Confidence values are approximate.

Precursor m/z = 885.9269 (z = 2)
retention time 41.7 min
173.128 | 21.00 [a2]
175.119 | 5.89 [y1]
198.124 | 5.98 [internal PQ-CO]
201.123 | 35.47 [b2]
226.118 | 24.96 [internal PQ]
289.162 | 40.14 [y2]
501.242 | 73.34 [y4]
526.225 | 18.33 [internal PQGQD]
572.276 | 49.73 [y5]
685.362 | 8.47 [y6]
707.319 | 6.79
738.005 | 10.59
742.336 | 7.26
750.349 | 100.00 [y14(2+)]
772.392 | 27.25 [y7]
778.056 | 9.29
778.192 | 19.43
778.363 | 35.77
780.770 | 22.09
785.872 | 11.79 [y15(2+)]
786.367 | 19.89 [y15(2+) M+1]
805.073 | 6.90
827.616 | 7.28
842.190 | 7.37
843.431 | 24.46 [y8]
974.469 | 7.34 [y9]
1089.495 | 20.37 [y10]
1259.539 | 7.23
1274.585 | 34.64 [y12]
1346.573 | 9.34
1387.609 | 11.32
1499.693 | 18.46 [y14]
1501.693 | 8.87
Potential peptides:
- TVAPQGQDMASIAPDNR (99%)
Intensity explained: 76%
Bond coverage: 12 of 16
Protein match: Ankyrin-2 (ANK2, Q01484)
Protein's organism: Homo sapiens
Observed mass: 1769.839 Da
Order not fixed by the main ion series: T1-V2, P4-Q5, G6-Q7, P14-D15

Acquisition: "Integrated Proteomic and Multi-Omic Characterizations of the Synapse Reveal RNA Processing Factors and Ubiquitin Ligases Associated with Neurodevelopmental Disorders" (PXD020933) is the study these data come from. Species listed for the study: Homo sapiens and Mus musculus. The study maps the composition of the excitatory synapse by proteomics of postsynaptic density (PSD) preparations from human iPSC-derived induced neurons and third-trimester fetal human cortex. It also maps the interactors of the neurodevelopmental disorder proteins CUL3 and DDX3X by immunoprecipitation from adult mouse cortex, with IgG as control. Sample conditions: material: fetal cortex; time: third trimester; extract: postsynaptic density fraction. Protein cleavage by trypsin. Instrument: Q Exactive; fragmentation: HCD.